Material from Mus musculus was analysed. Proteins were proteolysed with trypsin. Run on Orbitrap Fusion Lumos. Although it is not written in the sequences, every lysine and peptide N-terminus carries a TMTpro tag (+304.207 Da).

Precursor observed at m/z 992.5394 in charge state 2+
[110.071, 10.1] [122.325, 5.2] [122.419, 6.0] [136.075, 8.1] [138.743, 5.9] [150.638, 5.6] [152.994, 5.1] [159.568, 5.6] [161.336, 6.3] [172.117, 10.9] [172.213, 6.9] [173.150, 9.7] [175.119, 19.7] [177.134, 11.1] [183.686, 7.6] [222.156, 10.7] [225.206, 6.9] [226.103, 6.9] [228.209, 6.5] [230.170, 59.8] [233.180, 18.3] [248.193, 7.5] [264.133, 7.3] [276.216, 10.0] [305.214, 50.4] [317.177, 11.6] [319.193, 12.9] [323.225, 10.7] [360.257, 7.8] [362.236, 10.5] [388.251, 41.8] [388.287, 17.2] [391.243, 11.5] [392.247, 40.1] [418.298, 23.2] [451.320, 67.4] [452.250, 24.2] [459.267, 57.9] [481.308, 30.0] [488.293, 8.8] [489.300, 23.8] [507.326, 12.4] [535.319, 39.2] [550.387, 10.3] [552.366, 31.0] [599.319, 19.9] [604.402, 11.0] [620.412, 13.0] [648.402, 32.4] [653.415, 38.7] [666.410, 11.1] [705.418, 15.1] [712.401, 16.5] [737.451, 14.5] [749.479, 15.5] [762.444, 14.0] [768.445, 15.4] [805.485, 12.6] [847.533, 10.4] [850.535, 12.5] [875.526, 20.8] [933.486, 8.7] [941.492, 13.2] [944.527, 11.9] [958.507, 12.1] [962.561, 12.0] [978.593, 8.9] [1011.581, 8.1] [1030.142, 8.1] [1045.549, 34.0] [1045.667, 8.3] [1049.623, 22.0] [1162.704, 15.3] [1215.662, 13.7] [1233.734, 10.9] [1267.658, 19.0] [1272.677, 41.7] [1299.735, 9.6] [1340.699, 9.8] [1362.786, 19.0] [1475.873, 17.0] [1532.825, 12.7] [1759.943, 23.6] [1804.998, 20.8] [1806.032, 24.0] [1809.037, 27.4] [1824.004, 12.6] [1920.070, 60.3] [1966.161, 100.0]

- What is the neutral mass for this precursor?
  1983.064 Da, i.e. (m/z − 1.00728) × 2.

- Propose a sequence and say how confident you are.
  1. M[Oxidation]FIGGLSW[Trp->Kynurenin]DTTK	0.90

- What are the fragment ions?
  whole tag = 305.214, y1 = 451.320, b1 = 452.250, b2-CH4SO = 535.319, y2 = 552.366, b2 = 599.319, b3-CH4SO = 648.402, y3 = 653.415, b3 = 712.401, b5-CH4SO = 762.444, y4 = 768.445, b6-CH4SO = 875.526, y5-NH3 = 941.492, y5 = 958.507, b7-CH4SO = 962.561, y6 = 1045.549, y8 = 1215.662, b9-CH4SO = 1267.658, y9 = 1272.677, y11 = 1532.825